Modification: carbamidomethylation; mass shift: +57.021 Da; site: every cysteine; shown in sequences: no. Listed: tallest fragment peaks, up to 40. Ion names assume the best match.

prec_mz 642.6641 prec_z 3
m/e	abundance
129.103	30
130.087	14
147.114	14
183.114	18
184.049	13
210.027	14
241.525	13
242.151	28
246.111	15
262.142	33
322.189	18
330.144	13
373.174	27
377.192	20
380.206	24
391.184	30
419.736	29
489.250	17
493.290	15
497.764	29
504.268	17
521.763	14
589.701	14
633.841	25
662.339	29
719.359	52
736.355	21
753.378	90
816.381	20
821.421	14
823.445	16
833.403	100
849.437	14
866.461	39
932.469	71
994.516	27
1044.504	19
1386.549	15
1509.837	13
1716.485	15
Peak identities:
ion	m/z
y1-H2O	129.103
y1-NH3	130.087
y1	147.114
internal IQ	242.151
y2	262.142
internal AHI	322.189
internal NGGT	330.144
y3-H2O	373.174
b6^2	377.192
b3	380.206
y3	391.184
b8-NH3^2	489.250
b4	493.290
b8^2	497.764
y4	504.268
y10-H2O^2	521.763
y6	662.339
y7	719.359
b6-NH3	736.355
b6	753.378
y8-NH3	816.381
y8	833.403
b7-NH3	849.437
b7	866.461
y9	932.469
b8	994.516
Putative peptide: [Carbamyl]-KAHIMEIQVNGGTIEDK [70%]; alternatively K[Carbamyl]AHIMEIQVNGGTIEDK [15%]
The fragments leave the site open.
Source protein: 60S ribosomal protein L3 (LOC113506956, A0A7E5WYP5)
Position in protein: 177-193
Protein's organism: Trichoplusia ni
Observed mass: 1924.970 Da

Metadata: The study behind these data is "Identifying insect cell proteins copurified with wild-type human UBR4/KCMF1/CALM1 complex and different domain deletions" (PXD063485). Organism(s): Trichoplusia ni. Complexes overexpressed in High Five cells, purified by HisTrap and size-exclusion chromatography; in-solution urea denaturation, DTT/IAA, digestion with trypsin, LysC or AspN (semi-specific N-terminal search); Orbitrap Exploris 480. Sample details: strain: High Five cells; material: purified recombinant human UBR4/KCMF1/CALM1 complex with copurified insect proteins; extract: HisTrap affinity and size-exclusion purification. Digested with trypsin. Setup: Orbitrap Exploris 480, HCD.